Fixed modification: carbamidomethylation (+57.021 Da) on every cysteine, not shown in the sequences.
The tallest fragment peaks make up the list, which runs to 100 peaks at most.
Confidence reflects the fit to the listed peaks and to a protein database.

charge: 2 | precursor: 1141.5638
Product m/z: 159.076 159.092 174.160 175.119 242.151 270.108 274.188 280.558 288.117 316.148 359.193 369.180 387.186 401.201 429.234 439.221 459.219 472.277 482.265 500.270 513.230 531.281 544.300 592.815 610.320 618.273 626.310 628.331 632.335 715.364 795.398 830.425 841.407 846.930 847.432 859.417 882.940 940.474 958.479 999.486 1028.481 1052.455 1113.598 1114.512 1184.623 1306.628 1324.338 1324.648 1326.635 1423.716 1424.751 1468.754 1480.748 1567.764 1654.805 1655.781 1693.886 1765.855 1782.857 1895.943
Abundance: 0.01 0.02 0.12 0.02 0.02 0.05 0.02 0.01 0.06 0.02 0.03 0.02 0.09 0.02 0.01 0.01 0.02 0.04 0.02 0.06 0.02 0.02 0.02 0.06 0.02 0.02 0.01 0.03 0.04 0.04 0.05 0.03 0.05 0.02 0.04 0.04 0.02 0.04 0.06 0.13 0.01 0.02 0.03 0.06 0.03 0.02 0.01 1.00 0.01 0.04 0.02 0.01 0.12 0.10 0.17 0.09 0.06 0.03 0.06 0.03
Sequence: ASEVLQSSGVPIDGFYTQEVR - near certain, 99%
Chemical formula: C100H156N26O35 | Bond coverage: 16 of 20 | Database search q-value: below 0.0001 | Protein: Nucleoside-triphosphatase C1orf57 (Ntpcr, G3GWZ6) | Precursor neutral mass: 2281.113 Da | Residues the ladder does not order: A1-S2, P11-I12, G14-F15, Q18-E19
Matched peaks:
175.119,y1
274.188,y2
531.281,y4
632.335,y5
795.398,y6
999.486,y8
1114.512,y9
1324.648,y11
1423.716,y12
1480.748,y13
1567.764,y14
1654.805,y15
1782.857,y16
1895.943,y17
159.076,b2
288.117,b3
387.186,b4
500.270,b5
628.331,b6
715.364,b7
859.417,b9
958.479,b10
1306.628,y11-H2O
1765.855,y16-NH3
882.940,y16-H2O^2+
270.108,b3-H2O
369.180,b4-H2O
482.265,b5-H2O
610.320,b6-H2O
841.407,b9-H2O
940.474,b10-H2O
359.193,a4
472.277,a5
242.151,int LQ
316.148,int SEV
429.234,int SEVL

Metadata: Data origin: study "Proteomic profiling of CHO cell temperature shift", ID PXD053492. Sample organism: Cricetulus griseus. The sample: strain: CHO-K1 (monoclonal antibody producing); material: cells; medium: SFM-II; treatment: temperature shift to 31 °C. The enzyme used for digestion was trypsin. Mass spectrometer Orbitrap Eclipse, fragmentation HCD.